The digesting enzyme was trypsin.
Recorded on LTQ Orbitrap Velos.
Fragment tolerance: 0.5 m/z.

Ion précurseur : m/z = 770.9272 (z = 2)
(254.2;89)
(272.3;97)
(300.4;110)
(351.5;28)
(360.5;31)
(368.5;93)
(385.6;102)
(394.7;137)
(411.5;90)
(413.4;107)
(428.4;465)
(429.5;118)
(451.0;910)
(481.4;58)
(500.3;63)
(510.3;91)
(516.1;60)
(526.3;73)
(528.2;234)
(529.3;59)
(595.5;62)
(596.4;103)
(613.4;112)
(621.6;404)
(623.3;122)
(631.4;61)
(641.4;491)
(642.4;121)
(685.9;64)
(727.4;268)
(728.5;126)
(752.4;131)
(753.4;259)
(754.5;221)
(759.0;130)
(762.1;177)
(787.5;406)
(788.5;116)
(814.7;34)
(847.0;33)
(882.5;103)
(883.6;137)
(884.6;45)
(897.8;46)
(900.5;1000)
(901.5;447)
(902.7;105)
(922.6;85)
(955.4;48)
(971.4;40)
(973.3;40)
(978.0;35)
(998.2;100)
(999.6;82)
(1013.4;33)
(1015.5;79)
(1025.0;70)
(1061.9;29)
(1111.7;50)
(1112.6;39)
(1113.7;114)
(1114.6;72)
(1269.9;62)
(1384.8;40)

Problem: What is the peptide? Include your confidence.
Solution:
1. IGEILDIPFDRPR (99%)

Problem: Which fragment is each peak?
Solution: 428.4: y3 | 787.5: y6 | 394.7: y6 2+ | 900.5: y7 | 451.0: y7 2+ | 1015.5: y8 | 621.6: y10 2+ | 685.9: y11 2+ | 300.4: b3 | 413.4: b4 | 641.4: b6 | 1113.7: b10 | 1269.9: b11 | 254.2: y2-H2O | 882.5: y7-H2O | 883.6: y7-NH3 | 1111.7: y9-NH3 | 623.3: b6-H2O | 613.4: a6 | 272.3: y2 or a3 | 762.1: parent-H2O 2+ | 429.5: y3 M+1 | 642.4: b6 M+1 | 788.5: y6 M+1 | 884.6: y7-NH3 M+1 | 901.5: y7 M+1 | 1112.6: y9-NH3 M+1 | 1114.6: b10 M+1

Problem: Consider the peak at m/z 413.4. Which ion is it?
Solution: Peak at m/z 413.4, assigned b4: the first 4 residues (IGEI), charge 1+.

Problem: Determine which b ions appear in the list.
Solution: b3, b4, b6, b10 and b11.

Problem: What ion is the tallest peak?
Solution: The signal at m/z 900.5 is annotated y7: the last 7 residues (IPFDRPR), charge 1+.